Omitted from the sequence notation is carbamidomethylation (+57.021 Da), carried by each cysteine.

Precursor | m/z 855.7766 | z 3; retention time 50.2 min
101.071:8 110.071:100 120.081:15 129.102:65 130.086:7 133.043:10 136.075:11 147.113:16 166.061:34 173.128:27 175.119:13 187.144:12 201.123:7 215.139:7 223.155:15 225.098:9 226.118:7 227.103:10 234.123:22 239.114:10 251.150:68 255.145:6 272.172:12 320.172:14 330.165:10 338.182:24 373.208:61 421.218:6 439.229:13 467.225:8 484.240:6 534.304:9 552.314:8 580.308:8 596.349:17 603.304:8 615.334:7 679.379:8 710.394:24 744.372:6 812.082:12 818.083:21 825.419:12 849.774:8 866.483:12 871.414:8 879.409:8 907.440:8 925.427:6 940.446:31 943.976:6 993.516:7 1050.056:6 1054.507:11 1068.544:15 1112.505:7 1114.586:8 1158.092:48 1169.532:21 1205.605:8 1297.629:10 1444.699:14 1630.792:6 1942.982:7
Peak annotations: {"147.113": "y1", "373.208": "y3", "615.334": "y5", "744.372": "y6", "907.440": "y7", "1054.507": "y8", "1169.532": "y9", "1297.629": "y10", "1444.699": "y11", "1630.792": "y13", "943.976": "y15(2+)", "993.516": "y16(2+)", "1050.056": "y17(2+)", "1114.586": "y18(2+)", "1158.092": "y19(2+)", "818.083": "y20(3+)", "251.150": "b2", "338.182": "b3", "467.225": "b4", "580.308": "b5", "679.379": "b6", "129.102": "y1-H2O", "130.086": "y1-NH3", "484.240": "y4-H2O", "871.414": "y14-NH3(2+)", "320.172": "b3-H2O", "552.314": "b10-H2O(2+)", "223.155": "a2", "439.229": "a4", "849.774": "precursor-H2O(3+)", "225.098": "internal-HS", "227.103": "internal-EP", "330.165": "internal-SEI", "101.071": "imm. Q", "110.071": "imm. H", "120.081": "imm. F", "136.075": "imm. Y"}
Shortlist:
1. IHSEIVKQSVFKDFYELEPEK	0.99
Formula: C119H181N27O36
Calculated mass: 2564.3163 Da
Precursor mass error: -3.2 ppm
Bonds covered: 16 of 20
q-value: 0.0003
Source protein: Glycogen phosphorylase, brain form (PYGB, P11216)
Position in protein: 459-479
Protein's organism: Homo sapiens
Order taken from the database: K7-Q8, S9-V10, L17-E18, P19-E20

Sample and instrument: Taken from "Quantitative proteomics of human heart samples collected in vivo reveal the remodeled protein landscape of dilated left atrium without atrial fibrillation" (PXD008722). Organism: Homo sapiens. Conditions of this sample: material: right atrium biopsy; clinical group: mitral valve regurgitation; fraction: 4. Proteolysis: trypsin. Data were collected with HCD fragmentation on Q Exactive.